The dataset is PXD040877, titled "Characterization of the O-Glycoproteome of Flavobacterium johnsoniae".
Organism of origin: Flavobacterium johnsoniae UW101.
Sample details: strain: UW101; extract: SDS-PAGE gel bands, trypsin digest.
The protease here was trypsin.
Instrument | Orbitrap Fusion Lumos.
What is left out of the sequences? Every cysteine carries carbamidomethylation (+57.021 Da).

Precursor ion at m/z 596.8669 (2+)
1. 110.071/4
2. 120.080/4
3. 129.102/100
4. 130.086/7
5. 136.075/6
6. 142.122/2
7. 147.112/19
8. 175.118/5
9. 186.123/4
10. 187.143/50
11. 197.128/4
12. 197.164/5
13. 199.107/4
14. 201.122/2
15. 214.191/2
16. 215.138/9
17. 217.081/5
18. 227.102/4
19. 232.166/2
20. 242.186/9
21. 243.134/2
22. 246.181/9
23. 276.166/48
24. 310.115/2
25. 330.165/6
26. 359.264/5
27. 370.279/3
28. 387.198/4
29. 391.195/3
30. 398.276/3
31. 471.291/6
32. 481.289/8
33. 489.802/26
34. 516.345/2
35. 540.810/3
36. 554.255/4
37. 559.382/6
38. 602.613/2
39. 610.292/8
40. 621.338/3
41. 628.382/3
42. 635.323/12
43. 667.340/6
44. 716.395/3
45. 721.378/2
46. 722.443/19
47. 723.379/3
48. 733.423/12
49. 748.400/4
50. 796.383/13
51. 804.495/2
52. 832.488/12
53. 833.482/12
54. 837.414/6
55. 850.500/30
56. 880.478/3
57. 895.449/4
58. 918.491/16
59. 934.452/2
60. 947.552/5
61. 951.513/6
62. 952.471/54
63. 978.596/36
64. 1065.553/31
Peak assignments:
- y1 +K, 147.112
- y2 +V, 246.181
- y3 +L, 359.264
- y5 +SL, 559.382
- y6 +Y, 722.443
- y7 +Q, 850.500
- y8 +K, 978.596
- y8^2, 489.802
- b2 +TI, 215.138
- b4 +KQ, 471.291
- b8, 947.552
- y1-H2O, 129.102
- y1-NH3, 130.086
- y7-H2O, 832.488
- y7-NH3, 833.482
- y8-NH3^2, 481.289
- b2-H2O, 197.128
- a2, 187.143
- immonium Y, 136.075
Best match: TIKQYSLLVK, confident, 99%
Modifications: none
Molecular formula: C56H97N13O15
Theoretical neutral mass: 1191.7227 Da
Precursor error: -2.9 ppm
Explained intensity: 53%
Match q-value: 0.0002
Protein match: DNA mismatch repair protein MutS domain protein (Fjoh_2709, A5FGE2)
Taxon: Flavobacterium johnsoniae
Neutral mass: 1191.719 Da